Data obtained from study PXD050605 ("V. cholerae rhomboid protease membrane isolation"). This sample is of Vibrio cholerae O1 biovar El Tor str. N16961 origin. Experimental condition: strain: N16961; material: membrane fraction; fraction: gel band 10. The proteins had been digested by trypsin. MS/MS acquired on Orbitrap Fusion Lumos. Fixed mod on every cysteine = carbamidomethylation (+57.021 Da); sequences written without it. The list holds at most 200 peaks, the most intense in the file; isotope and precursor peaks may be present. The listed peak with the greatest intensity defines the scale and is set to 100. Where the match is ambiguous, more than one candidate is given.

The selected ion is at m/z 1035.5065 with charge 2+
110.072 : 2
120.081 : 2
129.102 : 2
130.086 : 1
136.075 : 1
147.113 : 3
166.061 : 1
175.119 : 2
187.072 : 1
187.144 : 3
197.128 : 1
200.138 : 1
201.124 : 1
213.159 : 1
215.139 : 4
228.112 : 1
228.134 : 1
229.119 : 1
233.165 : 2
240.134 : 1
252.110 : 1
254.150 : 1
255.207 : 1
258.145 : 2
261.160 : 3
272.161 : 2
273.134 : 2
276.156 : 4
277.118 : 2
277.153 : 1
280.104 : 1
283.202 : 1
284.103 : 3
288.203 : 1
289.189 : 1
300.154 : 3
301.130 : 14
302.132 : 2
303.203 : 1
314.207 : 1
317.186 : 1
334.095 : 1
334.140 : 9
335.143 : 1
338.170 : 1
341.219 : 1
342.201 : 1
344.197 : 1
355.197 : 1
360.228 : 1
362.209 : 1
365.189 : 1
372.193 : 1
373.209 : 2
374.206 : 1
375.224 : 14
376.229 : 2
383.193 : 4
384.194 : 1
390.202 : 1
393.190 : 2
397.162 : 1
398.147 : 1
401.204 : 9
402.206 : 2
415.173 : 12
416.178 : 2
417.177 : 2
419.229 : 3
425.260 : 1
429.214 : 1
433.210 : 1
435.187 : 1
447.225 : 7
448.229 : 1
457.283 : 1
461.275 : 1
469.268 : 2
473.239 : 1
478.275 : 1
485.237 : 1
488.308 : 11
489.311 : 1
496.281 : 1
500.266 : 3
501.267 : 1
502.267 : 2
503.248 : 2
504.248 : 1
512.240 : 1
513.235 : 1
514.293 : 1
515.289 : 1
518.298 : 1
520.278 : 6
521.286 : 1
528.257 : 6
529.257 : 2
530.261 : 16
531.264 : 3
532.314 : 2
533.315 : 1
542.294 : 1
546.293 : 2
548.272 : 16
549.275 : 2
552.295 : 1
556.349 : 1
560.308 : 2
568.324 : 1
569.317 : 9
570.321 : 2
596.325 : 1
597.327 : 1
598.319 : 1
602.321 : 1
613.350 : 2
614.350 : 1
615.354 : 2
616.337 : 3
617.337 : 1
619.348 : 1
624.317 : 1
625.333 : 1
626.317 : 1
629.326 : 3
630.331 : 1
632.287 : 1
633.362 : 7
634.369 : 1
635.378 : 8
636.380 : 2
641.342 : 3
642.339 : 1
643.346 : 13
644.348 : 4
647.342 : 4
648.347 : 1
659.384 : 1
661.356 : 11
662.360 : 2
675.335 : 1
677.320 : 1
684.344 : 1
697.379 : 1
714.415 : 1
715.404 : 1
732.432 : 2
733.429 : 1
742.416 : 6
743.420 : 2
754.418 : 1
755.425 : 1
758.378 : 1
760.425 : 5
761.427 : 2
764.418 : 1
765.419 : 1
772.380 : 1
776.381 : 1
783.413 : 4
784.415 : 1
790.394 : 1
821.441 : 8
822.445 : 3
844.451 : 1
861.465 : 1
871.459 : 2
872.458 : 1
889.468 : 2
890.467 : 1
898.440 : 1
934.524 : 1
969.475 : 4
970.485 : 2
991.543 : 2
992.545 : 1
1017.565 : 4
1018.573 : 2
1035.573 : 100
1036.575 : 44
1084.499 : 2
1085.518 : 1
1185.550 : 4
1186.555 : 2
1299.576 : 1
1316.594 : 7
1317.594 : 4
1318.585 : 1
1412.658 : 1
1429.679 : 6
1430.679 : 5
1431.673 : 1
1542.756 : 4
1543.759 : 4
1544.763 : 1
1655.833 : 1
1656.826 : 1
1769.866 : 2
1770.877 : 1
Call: YHNIIIMTDADVDGSHIR (confident, 99%)
Monoisotopic mass: 2069.0000 Da | Precursor error: -0.8 ppm | Protein: DNA gyrase subunit B (gyrB, Q9KVX3) | Species: Vibrio cholerae
Fragment matches: 175.119: y1, 288.203: y2, 425.260: y3, 569.317: y5, 684.344: y6, 783.413: y7, 898.440: y8, 969.475: y9, 485.237: y9(2+), 1084.499: y10, 1185.550: y11, 1316.594: y12, 1429.679: y13, 1542.756: y14, 1655.833: y15, 301.130: b2, 415.173: b3, 528.257: b4, 641.342: b5, 754.418: b6, 552.295: y5-17, 1299.576: y12-17, 1412.658: y13-17, 397.162: b3-18, 398.147: b3-17, 624.317: b5-17, 273.134: a2, 613.350: a5, 341.219: internal NII, 478.275: internal HNII, 110.072: imm H, 136.075: imm Y, 302.132: b2 iso1, 416.178: b3 iso1, 529.257: b4 iso1, 570.321: y5 iso1, 614.350: a5 iso1, 755.425: b6 iso1, 784.415: y7 iso1, 970.485: y9 iso1, 1186.555: y11 iso1, 1317.594: y12 iso1, 1430.679: y13 iso1, 1431.673: y13 iso2, 1543.759: y14 iso1, 1544.763: y14 iso2, 1656.826: y15 iso1